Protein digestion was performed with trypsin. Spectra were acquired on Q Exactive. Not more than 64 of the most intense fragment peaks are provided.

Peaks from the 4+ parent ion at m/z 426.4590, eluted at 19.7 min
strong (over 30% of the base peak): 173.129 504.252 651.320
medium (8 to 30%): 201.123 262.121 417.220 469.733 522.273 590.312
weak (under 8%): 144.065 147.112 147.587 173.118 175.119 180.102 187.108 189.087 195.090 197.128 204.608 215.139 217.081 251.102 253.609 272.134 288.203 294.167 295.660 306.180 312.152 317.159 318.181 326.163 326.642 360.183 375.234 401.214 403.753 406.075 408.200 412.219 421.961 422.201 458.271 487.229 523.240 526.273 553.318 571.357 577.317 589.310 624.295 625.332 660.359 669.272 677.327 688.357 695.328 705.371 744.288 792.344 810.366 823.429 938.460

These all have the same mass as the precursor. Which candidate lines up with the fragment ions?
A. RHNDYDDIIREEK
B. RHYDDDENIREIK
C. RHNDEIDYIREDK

Option C, RHNDEIDYIREDK. Ion matches (b and y): 6 for A, 3 for B and 13 for C.

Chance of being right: 99%
Fragment ions:
* 147.112 = y1
* 660.359 = y5
* 823.429 = y6
* 412.219 = y6++
* 938.460 = y7
* 469.733 = y7++
* 526.273 = y8++
* 294.167 = b2
* 147.587 = b2++
* 204.608 = b3++
* 523.240 = b4
* 262.121 = b4++
* 326.642 = b5++
* 253.609 = b4-NH3++
* 421.961 = prec-H2O++++
* 422.201 = prec-NH3++++